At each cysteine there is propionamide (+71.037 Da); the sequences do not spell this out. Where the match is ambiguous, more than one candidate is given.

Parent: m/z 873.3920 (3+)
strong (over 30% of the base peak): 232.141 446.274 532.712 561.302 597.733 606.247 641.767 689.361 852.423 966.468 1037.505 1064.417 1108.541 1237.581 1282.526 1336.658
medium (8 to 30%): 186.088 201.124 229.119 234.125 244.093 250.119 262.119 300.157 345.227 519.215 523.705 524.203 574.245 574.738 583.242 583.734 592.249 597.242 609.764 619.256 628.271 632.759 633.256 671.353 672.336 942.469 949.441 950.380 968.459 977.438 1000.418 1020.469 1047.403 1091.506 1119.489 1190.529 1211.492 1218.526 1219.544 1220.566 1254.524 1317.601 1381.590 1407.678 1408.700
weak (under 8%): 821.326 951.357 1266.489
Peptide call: QMREM[Oxidation]EENFAVEAANYQDTIGR, probability 55%; alternatively QM[Oxidation]REMEENFAVEAANYQDTIGR, probability 45%
The doubt is over which residue is modified.
Taxon: Homo sapiens; Measured neutral mass: 2617.154 Da
Peak assignments for the first candidate: y2 (232.141), y3 (345.227), y4 (446.274), y5 (561.302), y6 (689.361), y7 (852.423), y8 (966.468), y9 (1037.505), y10 (1108.541), y11 (1237.581), y12 (1336.658), b6 (821.326), b7 (950.380), b8 (1064.417), b8^2 (532.712), b9 (1211.492), b9^2 (606.247), b10 (1282.526), b10^2 (641.767), b11 (1381.590), y6-18 (671.353), y6-17 (672.336), y8-17 (949.441), y9-17 (1020.469), y10-17 (1091.506), y11-17 (1220.566), b8-64 (1000.418), b8-18^2 (523.705), b8-17^2 (524.203), b9-18^2 (597.242), b9-17^2 (597.733), b10-64 (1218.526), b10-18^2 (632.759), b10-17^2 (633.256), b11-64 (1317.601), a10 (1254.524), internal AN (186.088), internal VE-28 (201.124), internal VE (229.119), internal NF-28 (234.125), internal EN (244.093), internal NF (262.119), internal AVE (300.157)

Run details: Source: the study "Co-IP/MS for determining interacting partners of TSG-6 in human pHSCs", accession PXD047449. The sample originates from Homo sapiens. The sample: material: primary hepatic stellate cells; treatment: vehicle (PBS); time: 1 h; extract: anti-His tag co-immunoprecipitation. Digested with trypsin. Which instrument and fragmentation? Orbitrap Fusion and HCD.